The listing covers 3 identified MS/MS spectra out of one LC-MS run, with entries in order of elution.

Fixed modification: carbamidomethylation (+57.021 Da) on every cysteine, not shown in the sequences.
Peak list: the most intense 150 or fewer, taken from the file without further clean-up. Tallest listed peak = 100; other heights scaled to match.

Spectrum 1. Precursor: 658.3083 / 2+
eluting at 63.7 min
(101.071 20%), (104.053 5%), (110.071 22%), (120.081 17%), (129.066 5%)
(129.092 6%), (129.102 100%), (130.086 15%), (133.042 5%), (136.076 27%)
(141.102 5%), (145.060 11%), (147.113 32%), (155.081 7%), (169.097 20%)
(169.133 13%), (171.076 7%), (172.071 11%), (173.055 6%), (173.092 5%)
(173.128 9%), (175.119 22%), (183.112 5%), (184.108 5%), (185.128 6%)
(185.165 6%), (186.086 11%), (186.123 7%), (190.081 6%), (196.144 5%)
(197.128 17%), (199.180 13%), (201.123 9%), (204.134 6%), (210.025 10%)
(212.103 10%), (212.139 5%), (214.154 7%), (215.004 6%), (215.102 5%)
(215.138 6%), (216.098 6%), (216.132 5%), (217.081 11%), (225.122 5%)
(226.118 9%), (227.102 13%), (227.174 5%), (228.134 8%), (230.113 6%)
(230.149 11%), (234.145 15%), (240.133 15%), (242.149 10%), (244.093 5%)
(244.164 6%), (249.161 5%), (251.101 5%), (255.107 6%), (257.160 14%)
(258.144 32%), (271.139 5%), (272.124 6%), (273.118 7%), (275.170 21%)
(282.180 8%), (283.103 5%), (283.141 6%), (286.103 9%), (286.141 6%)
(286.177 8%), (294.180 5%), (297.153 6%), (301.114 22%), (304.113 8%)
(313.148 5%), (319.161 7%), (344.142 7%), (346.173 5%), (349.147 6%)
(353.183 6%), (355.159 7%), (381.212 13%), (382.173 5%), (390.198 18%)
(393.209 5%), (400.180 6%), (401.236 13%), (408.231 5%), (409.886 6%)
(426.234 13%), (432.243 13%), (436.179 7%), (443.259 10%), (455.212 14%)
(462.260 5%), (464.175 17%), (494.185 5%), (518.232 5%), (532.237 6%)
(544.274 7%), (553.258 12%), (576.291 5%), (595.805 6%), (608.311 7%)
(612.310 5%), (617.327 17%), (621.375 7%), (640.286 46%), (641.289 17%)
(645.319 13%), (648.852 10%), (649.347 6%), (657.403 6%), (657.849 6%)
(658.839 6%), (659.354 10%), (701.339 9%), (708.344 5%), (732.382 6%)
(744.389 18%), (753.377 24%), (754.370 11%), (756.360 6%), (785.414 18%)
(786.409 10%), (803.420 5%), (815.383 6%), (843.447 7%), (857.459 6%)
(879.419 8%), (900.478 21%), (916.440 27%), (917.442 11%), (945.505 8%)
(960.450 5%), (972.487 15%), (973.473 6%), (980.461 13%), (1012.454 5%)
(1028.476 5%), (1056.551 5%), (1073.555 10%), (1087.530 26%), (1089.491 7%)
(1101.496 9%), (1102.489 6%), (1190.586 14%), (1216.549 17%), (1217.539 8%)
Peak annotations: 147.113 [y1], 275.170 [y2], 390.198 [y3], 553.258 [y4], 753.377 [y6], 916.440 [y7], 1216.549 [y10], 215.102 [b2], 272.124 [b3], 400.180 [b4], 129.102 [y1-18], 130.086 [y1-17], 257.160 [y2-18], 258.144 [y2-17], 382.173 [b4-18], 301.114 [internal N(+0.98)GQ], 349.147 [internal GQY], 464.175 [internal N(+0.98)GQY], 494.185 [internal SYDQ], 101.071 [imm(Q)], 136.076 [imm(Y)], 917.442 [y7 iso1]
Ranking:
* VN(+0.98)GQYISYDQK: confident

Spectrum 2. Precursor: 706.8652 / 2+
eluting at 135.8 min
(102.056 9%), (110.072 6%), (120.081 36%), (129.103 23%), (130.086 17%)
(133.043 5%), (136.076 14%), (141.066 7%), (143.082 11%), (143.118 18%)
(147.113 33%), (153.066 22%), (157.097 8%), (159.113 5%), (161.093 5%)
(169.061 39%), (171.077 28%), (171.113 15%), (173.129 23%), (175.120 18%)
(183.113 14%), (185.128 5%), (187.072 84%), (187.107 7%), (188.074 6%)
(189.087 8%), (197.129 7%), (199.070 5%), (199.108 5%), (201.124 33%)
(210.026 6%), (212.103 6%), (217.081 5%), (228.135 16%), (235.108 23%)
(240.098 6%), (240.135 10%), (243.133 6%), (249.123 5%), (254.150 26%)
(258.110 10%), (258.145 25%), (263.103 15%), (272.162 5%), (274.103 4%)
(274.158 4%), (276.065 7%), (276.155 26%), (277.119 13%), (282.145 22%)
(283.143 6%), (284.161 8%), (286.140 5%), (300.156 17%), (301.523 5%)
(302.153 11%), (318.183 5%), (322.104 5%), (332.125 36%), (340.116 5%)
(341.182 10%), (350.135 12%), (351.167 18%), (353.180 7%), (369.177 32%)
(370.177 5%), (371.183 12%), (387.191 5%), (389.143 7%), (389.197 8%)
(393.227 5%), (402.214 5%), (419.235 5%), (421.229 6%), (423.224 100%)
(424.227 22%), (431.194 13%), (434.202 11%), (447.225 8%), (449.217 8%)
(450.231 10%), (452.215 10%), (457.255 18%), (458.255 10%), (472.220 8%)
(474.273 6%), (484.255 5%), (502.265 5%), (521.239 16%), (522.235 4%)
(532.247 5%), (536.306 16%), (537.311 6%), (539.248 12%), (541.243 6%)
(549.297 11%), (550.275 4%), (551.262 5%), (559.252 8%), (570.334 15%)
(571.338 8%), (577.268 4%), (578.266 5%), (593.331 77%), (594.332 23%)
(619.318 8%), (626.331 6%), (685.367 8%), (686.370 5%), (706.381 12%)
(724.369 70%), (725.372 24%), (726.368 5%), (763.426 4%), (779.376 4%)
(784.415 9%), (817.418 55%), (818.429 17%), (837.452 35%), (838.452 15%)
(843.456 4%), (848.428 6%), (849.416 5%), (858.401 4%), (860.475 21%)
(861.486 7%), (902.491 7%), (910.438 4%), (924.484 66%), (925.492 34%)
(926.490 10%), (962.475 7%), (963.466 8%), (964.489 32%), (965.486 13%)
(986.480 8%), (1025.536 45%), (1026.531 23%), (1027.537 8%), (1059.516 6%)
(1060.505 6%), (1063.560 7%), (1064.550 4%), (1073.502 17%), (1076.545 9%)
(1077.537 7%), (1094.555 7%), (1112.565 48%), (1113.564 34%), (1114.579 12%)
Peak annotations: 147.113 [y1], 276.155 [y2], 423.224 [y3], 536.306 [y4], 593.331 [y5], 724.369 [y6], 837.452 [y7], 419.235 [y7^2], 924.484 [y8], 1025.536 [y9], 1112.565 [y10], 187.072 [b2], 300.156 [b3], 387.191 [b4], 129.103 [y1-18], 130.086 [y1-17], 258.145 [y2-18], 1094.555 [y10-18], 169.061 [b2-18], 282.145 [b3-18], 369.177 [b4-18], 858.401 [b9-18], 102.056 [a1], 272.162 [a3], 143.118 [internal GL-28], 161.093 [internal ST-28], 171.077 [internal ST-18], 171.113 [internal GL], 173.129 [internal LS-28], 183.113 [internal LS-18], 189.087 [internal ST], 201.124 [internal LS], 249.123 [internal FE-28], 277.119 [internal FE], 302.153 [internal LMG], 318.183 [internal GIF], 447.225 [internal GIFE], 120.081 [imm(F)], 188.074 [b2 iso1], 370.177 [b4-18 iso1], 424.227 [y3 iso1], 537.311 [y4 iso1], 594.332 [y5 iso1], 725.372 [y6 iso1], 726.368 [y6 iso2], 838.452 [y7 iso1], 925.492 [y8 iso1], 926.490 [y8 iso2], 1026.531 [y9 iso1], 1027.537 [y9 iso2], 1113.564 [y10 iso1]
Ranking:
* EGLSTSLMGIFEK at M+1: confident

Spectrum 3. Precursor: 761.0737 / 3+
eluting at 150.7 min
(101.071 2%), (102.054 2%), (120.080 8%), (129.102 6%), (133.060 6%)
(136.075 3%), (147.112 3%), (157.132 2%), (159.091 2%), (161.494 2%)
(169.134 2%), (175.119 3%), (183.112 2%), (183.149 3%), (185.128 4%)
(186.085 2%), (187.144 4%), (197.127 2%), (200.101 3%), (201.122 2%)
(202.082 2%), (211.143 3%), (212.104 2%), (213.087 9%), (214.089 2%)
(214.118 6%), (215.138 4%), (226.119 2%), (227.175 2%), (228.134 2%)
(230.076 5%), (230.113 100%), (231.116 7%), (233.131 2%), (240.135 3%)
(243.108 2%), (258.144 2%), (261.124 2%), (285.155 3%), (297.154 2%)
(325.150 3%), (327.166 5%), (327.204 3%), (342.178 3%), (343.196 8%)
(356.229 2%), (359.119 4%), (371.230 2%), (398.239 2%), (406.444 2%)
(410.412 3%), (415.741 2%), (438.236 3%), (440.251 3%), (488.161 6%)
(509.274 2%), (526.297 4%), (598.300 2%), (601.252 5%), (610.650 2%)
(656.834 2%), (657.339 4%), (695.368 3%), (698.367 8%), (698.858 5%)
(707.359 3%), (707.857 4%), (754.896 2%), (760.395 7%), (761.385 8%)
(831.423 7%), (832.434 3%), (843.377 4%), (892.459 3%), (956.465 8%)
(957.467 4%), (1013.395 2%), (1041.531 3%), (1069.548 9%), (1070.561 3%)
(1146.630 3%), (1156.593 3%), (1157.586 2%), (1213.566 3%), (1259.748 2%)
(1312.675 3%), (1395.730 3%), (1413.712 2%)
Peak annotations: 133.060 [y1], 230.113 [y2], 343.196 [y3], 230.076 [b2], 359.119 [b3], 488.161 [b4], 601.252 [b5], 843.377 [b7], 956.465 [b8], 1069.548 [b9], 1156.593 [b10], 1312.675 [b12], 656.834 [b12^2], 1413.712 [b13], 707.359 [b13^2], 212.104 [y2-18], 213.087 [y2-17], 598.300 [b11-18^2], 1395.730 [b13-18], 698.367 [b13-18^2], 698.858 [b13-17^2], 754.896 [b14-18^2], 202.082 [a2], 157.132 [internal IA-28], 183.112 [internal LS-18], 183.149 [internal LP-28], 185.128 [internal IA], 186.085 [internal QG], 187.144 [internal TI-28], 197.127 [internal TI-18], 200.101 [internal AQ], 201.122 [internal LS], 211.143 [internal LP], 214.118 [internal GGV], 215.138 [internal TI], 227.175 [internal LL], 228.134 [internal LN], 240.135 [internal LSG-18], 243.108 [internal QGG], 258.144 [internal LSG], 327.204 [internal GGVL], 342.178 [internal QGGV], 356.229 [internal LNK], 371.230 [internal LLSG], 101.071 [imm(Q)], 102.054 [imm(E)], 214.089 [y2-17 iso1], 231.116 [y2 iso1], 707.857 [b13^2 iso1], 957.467 [b8 iso1]
Ranking:
* NDEELNKLLSGVTIAQGGVLPN: confident

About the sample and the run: In terms of species, the sample is from Dreissena rostriformis bugensis. Sample details: material: digestive gland. Protein digestion was performed with trypsin. Instrument for these spectra: Q Exactive HF-X.